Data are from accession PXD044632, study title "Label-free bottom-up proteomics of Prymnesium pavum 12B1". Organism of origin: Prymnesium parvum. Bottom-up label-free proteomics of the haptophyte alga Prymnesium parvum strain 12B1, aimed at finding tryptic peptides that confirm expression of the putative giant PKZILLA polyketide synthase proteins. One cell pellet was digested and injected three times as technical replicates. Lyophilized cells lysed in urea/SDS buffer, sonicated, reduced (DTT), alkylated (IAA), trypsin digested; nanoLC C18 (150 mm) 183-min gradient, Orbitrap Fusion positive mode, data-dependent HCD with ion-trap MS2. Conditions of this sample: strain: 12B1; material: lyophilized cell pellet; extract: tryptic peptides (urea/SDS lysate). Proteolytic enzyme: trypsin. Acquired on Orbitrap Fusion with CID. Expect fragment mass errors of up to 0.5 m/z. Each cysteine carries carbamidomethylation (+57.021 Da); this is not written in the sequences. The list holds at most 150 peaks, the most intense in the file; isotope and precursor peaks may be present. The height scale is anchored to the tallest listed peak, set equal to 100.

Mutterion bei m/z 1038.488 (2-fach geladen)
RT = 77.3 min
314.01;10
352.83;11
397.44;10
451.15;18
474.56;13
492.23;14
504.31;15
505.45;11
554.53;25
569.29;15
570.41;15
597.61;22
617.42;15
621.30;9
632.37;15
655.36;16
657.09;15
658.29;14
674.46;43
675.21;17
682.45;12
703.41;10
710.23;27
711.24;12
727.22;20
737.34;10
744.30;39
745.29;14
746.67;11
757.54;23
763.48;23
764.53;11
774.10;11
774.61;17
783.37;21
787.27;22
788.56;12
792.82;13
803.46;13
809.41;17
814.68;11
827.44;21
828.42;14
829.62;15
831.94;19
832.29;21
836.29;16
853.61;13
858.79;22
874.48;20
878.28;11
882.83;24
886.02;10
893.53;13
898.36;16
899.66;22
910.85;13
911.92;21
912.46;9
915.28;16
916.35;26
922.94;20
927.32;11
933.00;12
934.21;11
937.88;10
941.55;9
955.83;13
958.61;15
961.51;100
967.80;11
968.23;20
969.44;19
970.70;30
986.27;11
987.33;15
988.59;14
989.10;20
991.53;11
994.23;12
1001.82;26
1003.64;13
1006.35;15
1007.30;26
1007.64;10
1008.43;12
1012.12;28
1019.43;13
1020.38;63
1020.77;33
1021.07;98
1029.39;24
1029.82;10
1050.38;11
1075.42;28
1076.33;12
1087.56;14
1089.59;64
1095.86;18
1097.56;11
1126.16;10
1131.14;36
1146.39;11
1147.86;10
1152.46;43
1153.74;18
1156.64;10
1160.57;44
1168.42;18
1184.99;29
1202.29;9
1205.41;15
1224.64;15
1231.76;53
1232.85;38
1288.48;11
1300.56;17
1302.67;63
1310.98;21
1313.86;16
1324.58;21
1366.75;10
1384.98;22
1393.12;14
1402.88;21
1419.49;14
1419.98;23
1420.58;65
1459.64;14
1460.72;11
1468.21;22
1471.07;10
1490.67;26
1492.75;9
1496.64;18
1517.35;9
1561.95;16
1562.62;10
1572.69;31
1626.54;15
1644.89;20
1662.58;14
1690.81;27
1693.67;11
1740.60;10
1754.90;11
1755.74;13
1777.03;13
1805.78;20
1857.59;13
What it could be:
1) ANSLEASTAAAQSEAGLAEER, very strong
Calculated monoisotopic mass: 2074.9767 Da | Share of listed intensity explained: 25% | Cleavages seen: 12 of 20 | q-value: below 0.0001 | Protein: Uncharacterized protein (AB1Y20_016215, A0AB34ICN8) | Species: Prymnesium parvum
Fragment assignments: y4 (504.31), b6-NH3 (569.29), y5 (617.42), b7-H2O (655.36), y6 (674.46), b9-H2O (827.44), y8 (874.48), b10-H2O (898.36), b10 (916.35), y9 (961.51), prec-H2O^2 (1029.82), y10 (1089.59), b12-H2O (1097.56), y11 (1160.57), y12 (1231.76), y12 iso1 (1232.85), y13 (1302.67), b16 (1459.64), b16 iso1 (1460.72), y15 (1490.67), y16 (1561.95), b17 (1572.69), y17 (1690.81), b19-H2O (1754.90), b19-H2O iso1 (1755.74)